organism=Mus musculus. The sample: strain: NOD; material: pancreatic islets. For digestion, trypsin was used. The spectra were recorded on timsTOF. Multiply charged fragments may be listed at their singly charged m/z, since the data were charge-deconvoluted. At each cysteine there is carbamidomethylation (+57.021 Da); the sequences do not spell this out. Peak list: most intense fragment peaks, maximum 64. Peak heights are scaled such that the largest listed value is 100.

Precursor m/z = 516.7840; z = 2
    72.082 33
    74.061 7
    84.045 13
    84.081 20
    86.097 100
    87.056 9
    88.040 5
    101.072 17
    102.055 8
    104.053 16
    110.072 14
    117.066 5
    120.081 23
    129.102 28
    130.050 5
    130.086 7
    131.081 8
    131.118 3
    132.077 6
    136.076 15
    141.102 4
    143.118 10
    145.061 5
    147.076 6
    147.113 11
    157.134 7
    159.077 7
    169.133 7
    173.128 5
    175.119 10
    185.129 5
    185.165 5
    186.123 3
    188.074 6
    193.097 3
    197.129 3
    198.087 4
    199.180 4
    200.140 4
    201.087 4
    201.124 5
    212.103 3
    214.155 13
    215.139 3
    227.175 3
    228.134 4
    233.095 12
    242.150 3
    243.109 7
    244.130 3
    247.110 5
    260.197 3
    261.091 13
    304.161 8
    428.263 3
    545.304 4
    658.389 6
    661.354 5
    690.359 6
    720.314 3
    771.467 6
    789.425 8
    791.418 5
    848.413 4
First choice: unknown
Precursor neutral mass: 1031.553 Da